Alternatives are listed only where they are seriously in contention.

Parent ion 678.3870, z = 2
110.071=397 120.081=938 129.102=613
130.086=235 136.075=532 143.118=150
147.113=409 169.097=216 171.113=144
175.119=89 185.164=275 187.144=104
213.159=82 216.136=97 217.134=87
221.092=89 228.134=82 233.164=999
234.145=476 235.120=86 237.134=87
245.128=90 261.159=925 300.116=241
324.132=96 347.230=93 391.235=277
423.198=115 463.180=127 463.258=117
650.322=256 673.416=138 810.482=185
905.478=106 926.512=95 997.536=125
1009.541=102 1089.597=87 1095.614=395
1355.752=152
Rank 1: FLVADHVQVISK
Confidence: almost certain, 99%
PTMs: none | Precursor mass error: -1.1 ppm | Intensity explained: 71% | Backbone bonds with an ion: 6 of 11 | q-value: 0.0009 | From protein: Hsp90 family chaperone (DASC09_009120, A0AAV5QG49) | Residues: 131-142 | Observed mass: 1354.759 Da
Peak identities: y1 = 147.113, y2 = 234.145, y3 = 347.230, y7 = 810.482, y8^2 = 463.258, y10 = 1095.614, b2 = 261.159, b9 = 1009.541, y1-H2O = 129.102, y1-NH3 = 130.086, y2-H2O = 216.136, a2 = 233.164, int VA-CO = 143.118, int VA = 171.113, int LV-CO = 185.164, int LV = 213.159, int VQ = 228.134, int HV = 237.134, int ADH = 324.132, int VADH = 423.198, H immonium = 110.071, F immonium = 120.081

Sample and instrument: Organism of origin: Saccharomycopsis capsularis. Recorded for this sample: strain: CBS5638; material: cells; time: 3 days (vegetative growth); medium: YPD agar. Proteolytic enzyme: trypsin. MS used: Q Exactive. Peaks come from MaxQuant's processed lists, in which most multiply charged fragments are given as 1+.